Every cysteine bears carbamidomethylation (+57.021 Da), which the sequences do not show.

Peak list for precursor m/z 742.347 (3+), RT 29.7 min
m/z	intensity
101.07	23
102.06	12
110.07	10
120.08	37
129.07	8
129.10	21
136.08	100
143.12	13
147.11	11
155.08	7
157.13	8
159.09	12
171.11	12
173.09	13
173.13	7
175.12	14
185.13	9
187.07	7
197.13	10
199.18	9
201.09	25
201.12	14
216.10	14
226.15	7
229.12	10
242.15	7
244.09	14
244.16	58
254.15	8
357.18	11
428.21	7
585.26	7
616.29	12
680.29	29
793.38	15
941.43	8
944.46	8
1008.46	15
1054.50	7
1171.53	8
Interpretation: AEGQQALDQLYSQLSSM[Oxidation]DPK
Est. probability: 90%
Modified residues: oxidation on M17
Chemical formula: C93H149N25O36S
Share of listed intensity explained: 78%
Cleavages seen: 9 of 19
Measured neutral mass: 2224.019 Da
Peak labels:
101.07	23	imm Q
102.06	12	imm E
110.07	10	none
120.08	37	none
129.07	8	none
129.10	21	y1-18
136.08	100	imm Y
143.12	13	none
147.11	11	y1
155.08	7	none
157.13	8	internal-AL-28
159.09	12	none
171.11	12	none
173.09	13	a2
173.13	7	internal-LS-28
175.12	14	none
185.13	9	internal-AL
187.07	7	internal-EG
197.13	10	none
199.18	9	none
201.09	25	b2
201.12	14	internal-LS
216.10	14	internal-SQ
226.15	7	y2-18
229.12	10	internal-LD
242.15	7	internal-QL
244.09	14	internal-DQ
244.16	58	y2
254.15	8	none
357.18	11	internal-LDQ
428.21	7	internal-QALD
585.26	7	b6
616.29	12	y6-64
680.29	29	y6
793.38	15	y7
941.43	8	b9
944.46	8	y9-64
1008.46	15	y9
1054.50	7	b10
1171.53	8	y10

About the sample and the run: Proteolytic enzyme: trypsin. How were the spectra acquired? On Q Exactive HF, using HCD.